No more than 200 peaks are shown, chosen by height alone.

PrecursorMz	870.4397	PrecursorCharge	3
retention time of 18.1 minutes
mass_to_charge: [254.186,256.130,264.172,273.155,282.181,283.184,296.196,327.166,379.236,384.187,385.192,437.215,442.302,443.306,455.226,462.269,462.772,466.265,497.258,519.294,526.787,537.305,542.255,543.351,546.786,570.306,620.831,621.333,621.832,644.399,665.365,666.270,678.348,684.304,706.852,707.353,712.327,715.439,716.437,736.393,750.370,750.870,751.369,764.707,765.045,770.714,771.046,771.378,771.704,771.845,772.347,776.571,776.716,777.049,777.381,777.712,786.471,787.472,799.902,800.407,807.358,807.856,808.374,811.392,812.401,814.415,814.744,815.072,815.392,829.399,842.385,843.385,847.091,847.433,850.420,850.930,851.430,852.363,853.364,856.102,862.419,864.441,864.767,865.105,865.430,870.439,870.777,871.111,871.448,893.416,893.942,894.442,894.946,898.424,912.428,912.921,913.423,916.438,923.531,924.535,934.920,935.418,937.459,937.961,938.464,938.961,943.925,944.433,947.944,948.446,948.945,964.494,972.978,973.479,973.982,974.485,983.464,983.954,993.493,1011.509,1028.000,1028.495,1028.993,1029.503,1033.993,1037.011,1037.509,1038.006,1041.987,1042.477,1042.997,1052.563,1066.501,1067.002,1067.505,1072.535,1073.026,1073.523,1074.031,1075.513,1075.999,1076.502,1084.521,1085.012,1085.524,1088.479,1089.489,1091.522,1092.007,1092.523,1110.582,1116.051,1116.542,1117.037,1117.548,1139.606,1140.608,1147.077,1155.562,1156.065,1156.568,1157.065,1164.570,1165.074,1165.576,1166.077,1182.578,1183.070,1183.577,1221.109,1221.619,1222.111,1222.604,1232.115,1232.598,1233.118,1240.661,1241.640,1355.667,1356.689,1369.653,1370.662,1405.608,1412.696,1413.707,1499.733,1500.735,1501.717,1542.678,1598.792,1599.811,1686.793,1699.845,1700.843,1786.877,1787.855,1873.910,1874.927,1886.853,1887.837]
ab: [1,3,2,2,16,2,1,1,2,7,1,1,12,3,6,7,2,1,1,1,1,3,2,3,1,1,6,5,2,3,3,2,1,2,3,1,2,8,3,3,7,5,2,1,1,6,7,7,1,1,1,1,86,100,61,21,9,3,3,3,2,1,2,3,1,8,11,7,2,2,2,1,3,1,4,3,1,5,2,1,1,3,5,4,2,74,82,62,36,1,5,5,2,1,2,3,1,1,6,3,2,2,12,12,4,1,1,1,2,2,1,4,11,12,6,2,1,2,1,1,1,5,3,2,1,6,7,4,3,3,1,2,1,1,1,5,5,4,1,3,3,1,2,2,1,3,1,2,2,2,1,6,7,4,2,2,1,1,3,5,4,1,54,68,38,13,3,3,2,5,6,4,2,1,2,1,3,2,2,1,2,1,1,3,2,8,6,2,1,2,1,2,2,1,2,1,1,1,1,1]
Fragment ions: 254.19 a(3) | 256.13 PSA internal | 264.17 b(3)-H2O | 282.18 b(3) | 283.18 b(3)+i | 296.20 PVV internal | 379.24 b(4) | 384.19 PSAQ internal | 385.19 PSAQ internal+i | 442.30 y(4) | 443.31 y(4)+i | 455.23 PSAQA internal | 462.27 y(9)²⁺ | 462.77 y(9)²⁺+i | 466.27 b(5) | 519.29 b(6)-H2O | 526.79 y(10)²⁺ | 537.31 b(6) | 542.26 PSAQAS internal | 543.35 y(5) | 570.31 y(11)²⁺ | 620.83 y(12)²⁺ | 621.33 y(12)²⁺+i | 621.83 y(12)²⁺+2i | 644.40 y(6) | 665.37 b(7) | 678.35 y(13)²⁺ | 706.85 y(14)²⁺ | 707.35 y(14)²⁺+i | 715.44 y(7) | 716.44 y(7)+i | 736.39 b(8) | 750.37 y(15)²⁺ | 750.87 y(15)²⁺+i | 751.37 y(15)²⁺+2i | 776.72 y(24)³⁺ | 777.05 y(24)³⁺+i | 777.38 y(24)³⁺+2i | 777.71 y(24)³⁺+3i | 786.47 y(8) | 787.47 y(8)+i | 799.90 y(16)²⁺ | 800.41 y(16)²⁺+i | 814.42 y(25)³⁺ | 814.74 y(25)³⁺+i | 815.07 y(25)³⁺+2i | 850.42 y(17)²⁺ | 864.44 parent-H2O³⁺ | 870.44 parent³⁺ | 870.78 parent³⁺+i | 871.11 parent³⁺+2i | 871.45 parent³⁺+3i | 893.94 y(18)²⁺ | 894.44 y(18)²⁺+i | 894.95 y(18)²⁺+2i | 912.43 b(19)²⁺ | 912.92 b(19)²⁺+i | 913.42 b(19)²⁺+2i | 923.53 y(9) | 924.54 y(9)+i | 937.46 y(19)²⁺ | 937.96 y(19)²⁺+i | 938.46 y(19)²⁺+2i | 938.96 y(19)²⁺+3i | 947.94 b(20)²⁺ | 948.45 b(20)²⁺+i | 948.95 b(20)²⁺+2i | 972.98 y(20)²⁺ | 973.48 y(20)²⁺+i | 973.98 y(20)²⁺+2i | 974.49 y(20)²⁺+3i | 983.46 b(21)²⁺ | 993.49 b(11)-H2O | 1011.51 b(11) | 1028.00 y(21)-H2O²⁺ | 1028.50 y(21)-NH3²⁺ | 1028.99 y(21)-NH3²⁺+i | 1029.50 y(21)-NH3²⁺+2i | 1033.99 b(22)²⁺ | 1037.01 y(21)²⁺ | 1037.51 y(21)²⁺+i | 1038.01 y(21)²⁺+2i | 1052.56 y(10) | 1072.54 y(22)²⁺ | 1075.51 b(23)-H2O²⁺ | 1076.00 b(23)-NH3²⁺ | 1076.50 b(23)-NH3²⁺+i | 1084.52 b(23)²⁺ | 1110.58 b(12) | 1116.05 y(23)²⁺ | 1139.61 y(11) | 1140.61 y(11)+i | 1155.56 y(24)-H2O²⁺ | 1156.07 y(24)-H2O²⁺+i | 1156.57 y(24)-H2O²⁺+2i | 1157.07 y(24)-H2O²⁺+3i | 1164.57 y(24)²⁺ | 1165.07 y(24)²⁺+i | 1165.58 y(24)²⁺+2i | 1166.08 y(24)²⁺+3i | 1182.58 b(25)²⁺ | 1183.07 b(25)²⁺+i | 1183.58 b(25)²⁺+2i | 1221.11 y(25)²⁺ | 1221.62 y(25)²⁺+i | 1222.11 y(25)²⁺+2i | 1222.60 y(25)²⁺+3i | 1232.12 b(26)²⁺ | 1240.66 y(12) | 1355.67 y(13) | 1369.65 b(15) | 1370.66 b(15)+i | 1412.70 y(14) | 1413.71 y(14)+i | 1499.73 y(15) | 1500.74 y(15)+i | 1598.79 y(16) | 1686.79 b(18) | 1699.85 y(17) | 1700.84 y(17)+i | 1786.88 y(18) | 1873.91 y(19) | 1874.93 y(19)+i
Sequence: APIPSAQASSTVSGDTSEHAATTPVVK
Confidence: almost certain, 99%
Not ruled out: n/a
Mods: none
Elemental formula: C110H181N31O42
Theoretical neutral mass: 2608.2980 Da
Mass error: -0.3 ppm
Matched intensity: 87%
Bond coverage: 24 of 26
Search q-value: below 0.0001
Source protein: Glycosyl transferase, group 1 (MXAN_2992, Q1D822)
Position in protein: 523-549
Protein's organism: Myxococcus xanthus
Measured neutral mass: 2608.297 Da

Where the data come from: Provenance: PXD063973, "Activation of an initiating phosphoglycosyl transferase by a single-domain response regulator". Sample from Myxococcus xanthus DK 1622. The sample: strain: DK1622 background; material: cells. The digest was prepared with trypsin. Instrument = Orbitrap Exploris 480; fragmentation = HCD.